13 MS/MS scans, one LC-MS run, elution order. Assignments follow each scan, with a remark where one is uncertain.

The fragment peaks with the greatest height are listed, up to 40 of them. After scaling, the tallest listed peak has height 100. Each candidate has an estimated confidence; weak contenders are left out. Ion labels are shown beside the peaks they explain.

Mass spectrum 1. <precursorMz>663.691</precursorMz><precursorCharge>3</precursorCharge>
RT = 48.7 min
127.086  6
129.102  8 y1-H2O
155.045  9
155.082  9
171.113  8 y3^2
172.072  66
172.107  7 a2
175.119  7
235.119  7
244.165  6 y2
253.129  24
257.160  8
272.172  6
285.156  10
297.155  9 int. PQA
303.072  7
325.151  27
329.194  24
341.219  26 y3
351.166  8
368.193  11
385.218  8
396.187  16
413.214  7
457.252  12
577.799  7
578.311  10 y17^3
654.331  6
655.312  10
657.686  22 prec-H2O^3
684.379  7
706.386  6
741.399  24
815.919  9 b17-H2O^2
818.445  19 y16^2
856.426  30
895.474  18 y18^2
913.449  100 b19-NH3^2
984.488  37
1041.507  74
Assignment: QAGPPQATR(me)QTSVSGPAPPK
Est. probability: 30%

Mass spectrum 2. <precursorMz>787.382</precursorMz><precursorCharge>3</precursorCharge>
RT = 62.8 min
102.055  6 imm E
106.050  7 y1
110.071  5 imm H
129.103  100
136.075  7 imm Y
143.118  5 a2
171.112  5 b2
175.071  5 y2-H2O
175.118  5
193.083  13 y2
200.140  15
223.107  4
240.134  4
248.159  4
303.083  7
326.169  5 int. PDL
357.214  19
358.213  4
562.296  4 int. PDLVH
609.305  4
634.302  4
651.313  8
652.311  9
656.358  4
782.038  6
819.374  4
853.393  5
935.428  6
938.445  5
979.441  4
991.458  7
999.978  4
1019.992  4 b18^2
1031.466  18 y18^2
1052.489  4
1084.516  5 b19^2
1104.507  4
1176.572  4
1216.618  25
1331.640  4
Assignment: VAKPDLVHQEAVDKEESYESS
Est. probability: 90%
Chemical formula: C101H158N26O39
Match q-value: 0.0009
Taxon: Homo sapiens
Looks chimeric with: KEDIAVNGEVEGKEEVEQETK, charge 3, m/z 787.39; its peaks: y2 248.159, y5 634.302, b6 656.358, y8 991.458, y10 1176.572

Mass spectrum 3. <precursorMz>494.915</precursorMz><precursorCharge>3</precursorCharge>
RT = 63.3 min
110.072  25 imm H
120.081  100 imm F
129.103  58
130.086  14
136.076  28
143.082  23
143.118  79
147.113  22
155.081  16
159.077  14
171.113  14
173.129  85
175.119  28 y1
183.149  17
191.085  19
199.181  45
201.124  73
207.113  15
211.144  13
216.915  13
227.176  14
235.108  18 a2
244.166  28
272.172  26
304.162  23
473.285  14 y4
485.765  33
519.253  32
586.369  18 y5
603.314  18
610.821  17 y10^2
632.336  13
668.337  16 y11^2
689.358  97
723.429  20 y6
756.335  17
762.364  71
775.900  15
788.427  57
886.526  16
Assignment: FDTMQHHLALNR
Est. probability: 95%
Chemical formula: C64H99N21O18S
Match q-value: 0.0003
Taxon: Homo sapiens

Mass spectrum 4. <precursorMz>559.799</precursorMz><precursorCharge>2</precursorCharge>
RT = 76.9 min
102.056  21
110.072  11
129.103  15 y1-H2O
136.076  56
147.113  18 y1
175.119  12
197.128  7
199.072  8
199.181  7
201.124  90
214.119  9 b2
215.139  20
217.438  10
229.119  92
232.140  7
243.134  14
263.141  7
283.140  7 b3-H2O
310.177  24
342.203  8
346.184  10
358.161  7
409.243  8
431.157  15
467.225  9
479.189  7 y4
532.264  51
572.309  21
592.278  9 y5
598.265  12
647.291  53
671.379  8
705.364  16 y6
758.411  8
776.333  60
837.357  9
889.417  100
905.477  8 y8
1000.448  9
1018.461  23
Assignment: VNSIIIDNCK
Est. probability: 90%
Chemical formula: C47H83N13O16S
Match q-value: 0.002
Taxon: Homo sapiens

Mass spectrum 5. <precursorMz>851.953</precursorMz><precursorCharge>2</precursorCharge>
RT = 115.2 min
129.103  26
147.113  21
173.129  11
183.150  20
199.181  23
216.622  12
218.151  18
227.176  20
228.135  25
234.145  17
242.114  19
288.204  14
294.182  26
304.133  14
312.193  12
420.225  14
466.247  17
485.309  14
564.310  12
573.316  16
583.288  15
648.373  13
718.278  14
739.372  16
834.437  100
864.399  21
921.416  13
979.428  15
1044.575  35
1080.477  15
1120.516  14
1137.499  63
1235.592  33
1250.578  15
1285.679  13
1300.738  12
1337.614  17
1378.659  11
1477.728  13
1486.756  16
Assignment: none found

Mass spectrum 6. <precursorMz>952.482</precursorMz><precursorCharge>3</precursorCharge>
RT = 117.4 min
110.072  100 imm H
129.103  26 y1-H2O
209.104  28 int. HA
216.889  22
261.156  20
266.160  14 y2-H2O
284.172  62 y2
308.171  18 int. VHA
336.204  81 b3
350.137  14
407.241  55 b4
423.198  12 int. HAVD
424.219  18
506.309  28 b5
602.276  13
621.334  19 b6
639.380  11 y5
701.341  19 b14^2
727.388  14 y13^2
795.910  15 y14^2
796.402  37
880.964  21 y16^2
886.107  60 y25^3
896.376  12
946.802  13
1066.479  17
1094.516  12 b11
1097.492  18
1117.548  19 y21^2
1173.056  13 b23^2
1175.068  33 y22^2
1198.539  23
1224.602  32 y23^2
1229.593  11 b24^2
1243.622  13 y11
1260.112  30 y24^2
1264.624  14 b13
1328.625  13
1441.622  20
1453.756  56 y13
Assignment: VVHAVDGTAEN(deam)GIHPLSSSEVDELIHK as its M+1 isotope
Est. probability: 90%
Chemical formula: C123H196N34O44
Taxon: Homo sapiens

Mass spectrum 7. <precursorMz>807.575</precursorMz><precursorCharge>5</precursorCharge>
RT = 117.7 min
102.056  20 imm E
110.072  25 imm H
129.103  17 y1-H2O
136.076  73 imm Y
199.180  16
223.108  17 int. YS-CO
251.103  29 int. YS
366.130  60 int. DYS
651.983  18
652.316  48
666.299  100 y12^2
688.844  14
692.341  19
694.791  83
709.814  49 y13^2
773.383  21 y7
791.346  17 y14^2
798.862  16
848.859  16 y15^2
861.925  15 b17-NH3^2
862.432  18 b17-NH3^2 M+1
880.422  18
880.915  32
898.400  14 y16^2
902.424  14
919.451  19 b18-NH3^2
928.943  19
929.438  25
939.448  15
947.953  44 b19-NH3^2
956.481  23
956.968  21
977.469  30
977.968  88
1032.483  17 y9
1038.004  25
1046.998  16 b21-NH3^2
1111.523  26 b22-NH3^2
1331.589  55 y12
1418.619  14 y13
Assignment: QSPDHPTVGAGVLHITEN(deam)GPTEVDYSPSDMQDSSLSHK
Est. probability: 40%

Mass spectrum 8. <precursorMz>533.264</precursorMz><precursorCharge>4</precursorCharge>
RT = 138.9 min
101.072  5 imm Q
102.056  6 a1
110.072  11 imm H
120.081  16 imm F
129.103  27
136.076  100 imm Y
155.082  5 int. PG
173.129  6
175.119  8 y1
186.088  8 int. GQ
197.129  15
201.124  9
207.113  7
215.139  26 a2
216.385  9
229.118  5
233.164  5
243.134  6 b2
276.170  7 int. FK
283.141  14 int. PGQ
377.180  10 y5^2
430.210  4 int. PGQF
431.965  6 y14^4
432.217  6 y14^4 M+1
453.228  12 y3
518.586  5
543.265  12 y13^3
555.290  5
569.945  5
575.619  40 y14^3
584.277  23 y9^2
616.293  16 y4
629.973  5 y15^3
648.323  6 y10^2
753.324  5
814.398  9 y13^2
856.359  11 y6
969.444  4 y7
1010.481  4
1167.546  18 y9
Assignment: ELYPGQFKPTICHYFMR
Est. probability: 99%
Chemical formula: C100H144N24O24S2
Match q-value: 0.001
Taxon: Homo sapiens

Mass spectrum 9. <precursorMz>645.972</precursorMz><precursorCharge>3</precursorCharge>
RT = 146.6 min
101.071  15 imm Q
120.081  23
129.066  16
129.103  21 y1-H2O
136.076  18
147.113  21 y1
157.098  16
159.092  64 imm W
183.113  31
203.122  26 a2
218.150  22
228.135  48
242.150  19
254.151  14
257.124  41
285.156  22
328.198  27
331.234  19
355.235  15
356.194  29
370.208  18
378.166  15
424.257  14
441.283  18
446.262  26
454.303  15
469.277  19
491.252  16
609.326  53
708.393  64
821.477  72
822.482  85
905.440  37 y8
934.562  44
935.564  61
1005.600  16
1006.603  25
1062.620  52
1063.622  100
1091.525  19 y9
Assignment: MVSDINNAWGCLEQVEK
Est. probability: 60%

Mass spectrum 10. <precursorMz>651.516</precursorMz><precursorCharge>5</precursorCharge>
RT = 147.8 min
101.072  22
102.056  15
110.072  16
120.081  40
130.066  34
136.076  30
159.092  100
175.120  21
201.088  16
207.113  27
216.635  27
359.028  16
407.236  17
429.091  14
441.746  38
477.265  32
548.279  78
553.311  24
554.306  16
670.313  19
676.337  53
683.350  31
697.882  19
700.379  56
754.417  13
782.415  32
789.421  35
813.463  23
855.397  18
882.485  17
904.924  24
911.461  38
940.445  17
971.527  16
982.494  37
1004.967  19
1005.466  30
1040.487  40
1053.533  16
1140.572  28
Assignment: not identified

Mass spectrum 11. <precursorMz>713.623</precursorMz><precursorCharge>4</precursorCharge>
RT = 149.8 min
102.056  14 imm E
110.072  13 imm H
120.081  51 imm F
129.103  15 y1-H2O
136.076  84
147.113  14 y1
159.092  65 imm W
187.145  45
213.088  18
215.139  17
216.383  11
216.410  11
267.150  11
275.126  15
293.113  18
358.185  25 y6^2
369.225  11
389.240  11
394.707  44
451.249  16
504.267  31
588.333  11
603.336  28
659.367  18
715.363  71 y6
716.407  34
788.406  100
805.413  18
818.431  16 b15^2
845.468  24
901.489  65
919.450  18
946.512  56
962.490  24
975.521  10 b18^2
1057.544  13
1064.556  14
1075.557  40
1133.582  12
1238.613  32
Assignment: GLFITIHDKGHLATMLNSWPEDNIK as its M+1 isotope
Est. probability: 60%

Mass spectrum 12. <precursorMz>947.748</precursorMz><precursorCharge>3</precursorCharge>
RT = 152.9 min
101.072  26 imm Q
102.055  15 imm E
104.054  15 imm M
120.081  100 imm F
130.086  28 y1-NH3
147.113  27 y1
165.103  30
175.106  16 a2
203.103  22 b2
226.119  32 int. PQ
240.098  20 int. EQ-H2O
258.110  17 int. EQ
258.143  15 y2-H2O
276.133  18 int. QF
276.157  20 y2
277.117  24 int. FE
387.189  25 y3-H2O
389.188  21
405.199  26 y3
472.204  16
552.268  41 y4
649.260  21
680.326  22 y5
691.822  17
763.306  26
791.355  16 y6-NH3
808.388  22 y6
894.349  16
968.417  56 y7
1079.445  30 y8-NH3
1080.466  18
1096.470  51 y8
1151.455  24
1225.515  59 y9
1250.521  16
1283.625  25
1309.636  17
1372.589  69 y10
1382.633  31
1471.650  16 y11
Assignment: TTPQYM(ox)ENMEQVFEQC(cam)QQFEEK as its M+1 isotope
Est. probability: 40%
Not ruled out: TTPQYMENM(ox)EQVFEQC(cam)QQFEEK as its M+1 isotope, probability 35%; TTP(ox)QYMENMEQVFEQC(cam)QQFEEK as its M+1 isotope, probability 10%
Taxon: Homo sapiens

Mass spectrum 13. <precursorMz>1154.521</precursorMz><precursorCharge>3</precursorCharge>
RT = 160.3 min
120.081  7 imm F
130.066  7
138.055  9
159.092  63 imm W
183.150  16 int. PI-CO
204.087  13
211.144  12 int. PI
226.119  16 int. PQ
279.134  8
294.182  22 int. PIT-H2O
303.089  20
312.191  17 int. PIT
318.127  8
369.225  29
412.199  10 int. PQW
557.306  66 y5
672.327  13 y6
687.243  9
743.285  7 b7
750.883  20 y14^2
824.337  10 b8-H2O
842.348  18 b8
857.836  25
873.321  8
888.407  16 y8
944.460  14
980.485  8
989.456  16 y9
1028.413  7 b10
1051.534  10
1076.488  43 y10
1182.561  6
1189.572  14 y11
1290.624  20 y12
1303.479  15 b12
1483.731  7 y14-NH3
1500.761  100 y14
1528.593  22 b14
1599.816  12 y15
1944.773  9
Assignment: FC(cam)AGGSYVGEDC(cam)PQWM(ox)VPITISTSEDPNQAK as its M+1 isotope
Est. probability: 75%
Not ruled out: FC(cam)AGGSYVGEDC(cam)PQW(ox)MVPITISTSEDPNQAK as its M+1 isotope, probability 10%
Taxon: Homo sapiens

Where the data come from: Sample species: Homo sapiens. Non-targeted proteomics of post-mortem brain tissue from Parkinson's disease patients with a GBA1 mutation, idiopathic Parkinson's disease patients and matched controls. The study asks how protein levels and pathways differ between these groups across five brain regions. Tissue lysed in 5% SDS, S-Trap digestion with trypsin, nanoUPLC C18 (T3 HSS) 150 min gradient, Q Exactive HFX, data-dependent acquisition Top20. Peptides were produced with trypsin as the protease. Which fragmentation method? HCD.